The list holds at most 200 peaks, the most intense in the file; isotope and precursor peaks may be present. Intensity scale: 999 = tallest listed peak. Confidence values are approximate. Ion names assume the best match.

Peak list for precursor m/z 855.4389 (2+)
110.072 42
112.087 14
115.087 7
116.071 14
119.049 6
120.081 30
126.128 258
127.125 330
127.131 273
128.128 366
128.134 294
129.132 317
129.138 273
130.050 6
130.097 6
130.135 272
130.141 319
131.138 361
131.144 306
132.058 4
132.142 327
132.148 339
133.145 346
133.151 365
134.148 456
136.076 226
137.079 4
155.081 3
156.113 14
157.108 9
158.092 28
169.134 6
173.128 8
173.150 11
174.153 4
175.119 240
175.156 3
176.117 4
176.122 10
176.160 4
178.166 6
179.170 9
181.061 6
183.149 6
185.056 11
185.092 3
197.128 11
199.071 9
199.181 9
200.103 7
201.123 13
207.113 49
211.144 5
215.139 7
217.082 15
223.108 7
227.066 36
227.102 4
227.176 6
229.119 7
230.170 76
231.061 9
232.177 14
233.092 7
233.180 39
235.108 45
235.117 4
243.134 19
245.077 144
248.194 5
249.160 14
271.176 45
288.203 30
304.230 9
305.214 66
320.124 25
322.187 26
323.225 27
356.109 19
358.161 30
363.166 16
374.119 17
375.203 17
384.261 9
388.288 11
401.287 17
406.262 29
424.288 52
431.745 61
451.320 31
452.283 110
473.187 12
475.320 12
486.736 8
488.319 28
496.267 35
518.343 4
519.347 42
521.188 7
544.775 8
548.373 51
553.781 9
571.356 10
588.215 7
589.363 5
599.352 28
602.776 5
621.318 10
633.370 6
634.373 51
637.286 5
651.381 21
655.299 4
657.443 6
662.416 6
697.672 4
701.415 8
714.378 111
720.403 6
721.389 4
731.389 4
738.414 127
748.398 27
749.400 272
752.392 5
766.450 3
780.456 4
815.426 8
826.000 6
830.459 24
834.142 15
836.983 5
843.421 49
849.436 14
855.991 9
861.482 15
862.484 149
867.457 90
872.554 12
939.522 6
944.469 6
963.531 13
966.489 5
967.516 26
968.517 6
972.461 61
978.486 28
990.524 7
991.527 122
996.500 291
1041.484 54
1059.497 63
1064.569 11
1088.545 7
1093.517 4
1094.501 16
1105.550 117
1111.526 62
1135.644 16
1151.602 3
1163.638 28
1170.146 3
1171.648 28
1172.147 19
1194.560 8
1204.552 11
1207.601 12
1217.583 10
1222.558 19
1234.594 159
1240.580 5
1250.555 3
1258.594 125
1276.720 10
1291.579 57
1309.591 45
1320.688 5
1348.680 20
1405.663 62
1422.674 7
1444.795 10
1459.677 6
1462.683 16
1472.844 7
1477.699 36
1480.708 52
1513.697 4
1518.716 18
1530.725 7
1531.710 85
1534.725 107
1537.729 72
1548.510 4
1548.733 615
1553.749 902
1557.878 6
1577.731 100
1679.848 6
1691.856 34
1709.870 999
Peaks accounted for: y1 +R = 175.119, y2 +L = 288.203, y3 +I = 401.287, y4 +S = 488.319, y5 +Y = 651.381, y6 +S = 738.414, y7 +E = 867.457, y8 +E = 996.500, y9 +D = 1111.526, y10 +F = 1258.594, b1 +(tmtpro)-F = 452.283, b2 +F = 599.352, b3 +D = 714.378, b4 +E = 843.421, b5 +E = 972.461, b6 +S = 1059.497, b7 +Y = 1222.558, b8 +S = 1309.591, b9 +I = 1422.674, y1-H2O = 157.108, y1-NH3 = 158.092, y2-NH3 = 271.176, y3-NH3 = 384.261, y5-H2O = 633.370, y6-H2O = 720.403, y6-NH3 = 721.389, y8-H2O = 978.486, y9-H2O = 1093.517, y9-NH3 = 1094.501, y10-H2O = 1240.580, b6-H2O = 1041.484, b7-H2O = 1204.552, b8-H2O = 1291.579, a1 = 424.288, a2 = 571.356, a4 = 815.426, a5 = 944.469, a7 = 1194.560, precursor = 1709.870, internal DEE-H2O = 356.109, internal DEE = 374.119, internal FDEE = 521.188, immonium R-NH3 = 112.087, immonium F = 120.081, immonium Y = 136.076, tag ion = 305.214, reporter ion = 126.128, reporter ion = 127.125, reporter ion = 127.131, reporter ion = 128.128, reporter ion = 128.134, reporter ion = 129.132, reporter ion = 129.138, reporter ion = 130.135, reporter ion = 130.141, reporter ion = 131.138, reporter ion = 131.144, reporter ion = 132.142, reporter ion = 132.148, reporter ion = 133.145, reporter ion = 133.151, reporter ion = 134.148, immonium Y isotope = 137.079, y1 isotope = 176.122
Top candidate: (tmtpro)-FFDEESYSILR (0.99)
PTMs: a TMTpro tag on the N-terminus
Elemental formula: C73[13C]7H117N15[15N]2O24
Calculated mass: 1708.8633 Da
Precursor mass error: -0.0 ppm
Share of listed intensity explained: 65%
Cleavages seen: 10 of 10
Residues whose order the peaks leave open: none

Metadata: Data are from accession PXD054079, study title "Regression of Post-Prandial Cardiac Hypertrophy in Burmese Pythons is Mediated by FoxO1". Taxonomy: Python bivittatus. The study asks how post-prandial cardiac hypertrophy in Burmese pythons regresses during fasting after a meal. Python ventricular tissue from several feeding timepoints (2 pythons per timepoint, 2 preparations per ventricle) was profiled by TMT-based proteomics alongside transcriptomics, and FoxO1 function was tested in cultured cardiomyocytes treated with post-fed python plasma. Experimental condition: material: heart ventricle tissue; mixed: pooled feeding timepoints (TMT multiplex). The digestion used trypsin. The instrument in this experiment was Q Exactive HF-X. These are deconvoluted peaks, so an ion of higher charge, the precursor included, can appear at its 1+ m/z.